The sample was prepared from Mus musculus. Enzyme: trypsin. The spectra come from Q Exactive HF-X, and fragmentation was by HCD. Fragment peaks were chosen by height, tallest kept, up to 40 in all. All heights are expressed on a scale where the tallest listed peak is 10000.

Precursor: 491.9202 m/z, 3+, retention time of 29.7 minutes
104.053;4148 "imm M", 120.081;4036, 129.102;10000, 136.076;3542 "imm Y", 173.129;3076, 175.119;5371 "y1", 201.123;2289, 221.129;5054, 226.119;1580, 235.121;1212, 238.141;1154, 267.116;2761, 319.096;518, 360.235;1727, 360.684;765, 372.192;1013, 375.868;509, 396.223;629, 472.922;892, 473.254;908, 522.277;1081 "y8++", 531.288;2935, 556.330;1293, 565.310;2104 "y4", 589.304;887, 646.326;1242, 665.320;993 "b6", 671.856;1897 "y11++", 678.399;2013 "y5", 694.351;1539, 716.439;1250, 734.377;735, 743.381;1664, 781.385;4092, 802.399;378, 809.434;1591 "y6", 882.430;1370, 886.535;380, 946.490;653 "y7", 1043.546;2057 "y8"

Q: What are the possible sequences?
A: MGNKPHMIQVYR, 0.99

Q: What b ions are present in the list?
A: b6.

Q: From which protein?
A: Endoplasmic reticulum transmembrane helix translocase (Atp13a1, Q9EPE9), residues 291 to 302 (shared; other genes: 1).

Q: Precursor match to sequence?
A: Taking 491.9200 as the calculated m/z, the error equals +0.5 ppm.